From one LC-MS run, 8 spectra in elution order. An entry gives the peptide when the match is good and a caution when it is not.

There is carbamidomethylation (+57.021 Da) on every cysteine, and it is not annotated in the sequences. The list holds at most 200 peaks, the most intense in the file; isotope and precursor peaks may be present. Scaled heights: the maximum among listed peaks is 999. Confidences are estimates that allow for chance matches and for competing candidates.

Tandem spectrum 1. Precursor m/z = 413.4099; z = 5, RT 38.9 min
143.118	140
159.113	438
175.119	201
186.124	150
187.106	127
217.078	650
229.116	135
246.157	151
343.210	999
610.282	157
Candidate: GAGHMSQYHHLLTSVTPAR (0.60)
Marked peaks: {"159.113": "internal-SV-CO", "175.119": "y1", "187.106": "internal-SV", "246.157": "y2", "343.210": "y3", "610.282": "b11(2+)"}

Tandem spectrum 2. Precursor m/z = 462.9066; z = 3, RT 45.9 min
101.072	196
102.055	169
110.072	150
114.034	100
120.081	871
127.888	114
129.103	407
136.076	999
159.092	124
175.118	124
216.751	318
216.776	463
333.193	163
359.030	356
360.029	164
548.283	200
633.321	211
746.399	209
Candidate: KIFTGEYTNWK (0.60)
Marked peaks: {"102.055": "imm E", "120.081": "imm F", "129.103": "y1-H2O", "136.076": "imm Y", "159.092": "imm W", "333.193": "y2", "548.283": "y4"}

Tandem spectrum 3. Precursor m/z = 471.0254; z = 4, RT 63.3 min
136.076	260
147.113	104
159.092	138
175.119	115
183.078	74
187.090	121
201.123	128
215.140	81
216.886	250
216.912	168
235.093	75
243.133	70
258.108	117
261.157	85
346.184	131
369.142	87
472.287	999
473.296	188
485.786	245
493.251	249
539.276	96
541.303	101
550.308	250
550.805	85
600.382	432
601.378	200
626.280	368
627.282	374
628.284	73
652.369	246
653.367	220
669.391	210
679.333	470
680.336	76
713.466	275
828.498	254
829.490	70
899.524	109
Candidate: VKLEQALEAADIKPSIR (0.99)
Marked peaks: {"175.119": "y1", "258.108": "internal-AAD", "485.786": "y9(2+)", "541.303": "y10-H2O(2+)", "550.308": "y10(2+)", "550.805": "y10(2+)+i", "600.382": "y5", "652.369": "b6-NH3", "669.391": "b6", "713.466": "y6", "828.498": "y7", "899.524": "y8"}

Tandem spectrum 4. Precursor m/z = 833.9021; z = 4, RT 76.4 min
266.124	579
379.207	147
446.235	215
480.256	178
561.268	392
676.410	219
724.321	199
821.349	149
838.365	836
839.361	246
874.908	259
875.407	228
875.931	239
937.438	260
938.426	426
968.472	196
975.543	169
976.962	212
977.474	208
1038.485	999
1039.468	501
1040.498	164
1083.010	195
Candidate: AGHLTYIGNAEVGHDVNFGAGTITVNYDGQNK (0.90)
Marked peaks: {"266.124": "b3", "379.207": "b4", "446.235": "y4", "480.256": "b5", "561.268": "y5", "724.321": "y6", "821.349": "y7-NH3", "838.365": "y7", "839.361": "y7+i", "874.908": "b17(2+)", "875.407": "b17(2+)+i", "937.438": "y8", "976.962": "b19(2+)", "1038.485": "y9", "1083.010": "b22-NH3(2+)"}

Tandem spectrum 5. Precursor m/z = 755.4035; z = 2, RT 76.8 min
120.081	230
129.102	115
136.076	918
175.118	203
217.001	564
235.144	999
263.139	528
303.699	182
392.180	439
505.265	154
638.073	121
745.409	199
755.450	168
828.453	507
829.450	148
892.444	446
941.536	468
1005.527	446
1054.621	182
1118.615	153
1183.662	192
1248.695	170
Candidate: YVELIM(+15.99)QTDIIR (0.99)
Marked peaks: {"136.076": "imm Y", "175.118": "y1", "235.144": "a2", "263.139": "b2", "392.180": "b3", "505.265": "b4", "745.409": "y6", "828.453": "y7-CH4SO", "829.450": "y7-CH4SO+i", "892.444": "y7", "941.536": "y8-CH4SO", "1005.527": "y8", "1054.621": "y9-CH4SO", "1118.615": "y9", "1183.662": "y10-CH4SO"}

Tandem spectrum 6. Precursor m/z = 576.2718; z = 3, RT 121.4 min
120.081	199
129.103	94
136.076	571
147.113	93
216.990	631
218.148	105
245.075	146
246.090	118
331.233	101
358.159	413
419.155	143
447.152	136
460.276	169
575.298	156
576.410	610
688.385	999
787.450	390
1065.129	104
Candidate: EGDYVMNMVLDEIAK (0.90)
Marked peaks: {"129.103": "y1-H2O", "136.076": "imm Y", "147.113": "y1", "218.148": "y2", "245.075": "internal-DE", "246.090": "internal-MN", "331.233": "y3", "358.159": "internal-LDE", "447.152": "b4-H2O", "460.276": "y4", "688.385": "y6", "787.450": "y7"}

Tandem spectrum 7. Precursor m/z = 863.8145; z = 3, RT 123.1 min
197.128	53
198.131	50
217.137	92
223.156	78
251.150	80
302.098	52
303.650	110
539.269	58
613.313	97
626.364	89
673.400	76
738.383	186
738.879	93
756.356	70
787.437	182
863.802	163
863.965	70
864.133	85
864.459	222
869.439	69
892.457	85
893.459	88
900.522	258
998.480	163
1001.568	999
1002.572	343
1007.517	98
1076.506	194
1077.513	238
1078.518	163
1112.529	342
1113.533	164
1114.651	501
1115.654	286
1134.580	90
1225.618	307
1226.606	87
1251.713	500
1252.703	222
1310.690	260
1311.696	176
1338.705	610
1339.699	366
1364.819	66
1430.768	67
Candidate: RGELGENLENLIHITINGVATGLR (0.90)
Marked peaks: {"223.156": "internal-IH-CO", "251.150": "internal-IH", "613.313": "b11(2+)", "626.364": "y12(2+)", "673.400": "y7", "738.383": "b13(2+)", "738.879": "b13(2+)+i", "756.356": "b7", "787.437": "y8", "863.802": "precursor(3+)", "864.133": "precursor(3+)+i", "869.439": "b8", "893.459": "b16-NH3(2+)", "900.522": "y9", "998.480": "b9", "1001.568": "y10", "1002.572": "y10+i", "1112.529": "b10", "1113.533": "b10+i", "1114.651": "y11", "1115.654": "y11+i", "1225.618": "b11", "1251.713": "y12", "1338.705": "b12", "1339.699": "b12+i", "1364.819": "y13"}

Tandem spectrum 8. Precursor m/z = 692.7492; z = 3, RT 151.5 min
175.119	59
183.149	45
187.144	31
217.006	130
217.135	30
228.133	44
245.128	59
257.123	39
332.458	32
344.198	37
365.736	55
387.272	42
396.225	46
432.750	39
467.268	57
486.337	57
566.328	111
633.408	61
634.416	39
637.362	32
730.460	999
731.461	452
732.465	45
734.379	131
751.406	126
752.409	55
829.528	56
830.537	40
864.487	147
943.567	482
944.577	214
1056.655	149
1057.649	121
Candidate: GVPLANAVANILNVPFVIVR (0.90)
Marked peaks: {"175.119": "y1", "217.135": "internal-PF-CO", "228.133": "internal-NI", "245.128": "internal-PF", "257.123": "internal-ANA", "344.198": "internal-VPF", "365.736": "y6(2+)", "387.272": "y3", "396.225": "internal-PLAN", "486.337": "y4", "566.328": "internal-PLANAV", "633.408": "y5", "634.416": "y5+i", "730.460": "y6", "731.461": "y6+i", "732.465": "y6+2i", "829.528": "y7", "830.537": "y7+i", "943.567": "y8", "944.577": "y8+i", "1056.655": "y9", "1057.649": "y9+i"}

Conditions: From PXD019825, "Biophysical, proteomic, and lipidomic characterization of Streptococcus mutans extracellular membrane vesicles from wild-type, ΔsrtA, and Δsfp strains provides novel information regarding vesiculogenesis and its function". The sample was obtained from Streptococcus mutans serotype C. Bligh and Dyer protein extraction, trypsin/Lys-C digestion, nanoLC on C18 with a 260 min gradient, Q Exactive HF Orbitrap, label-free, data-dependent acquisition. Recorded for this sample: material: cytoplasmic membrane; medium: Terleckyj defined medium; genotype: sfp deletion. enzyme=trypsin. Acquired on Q Exactive HF.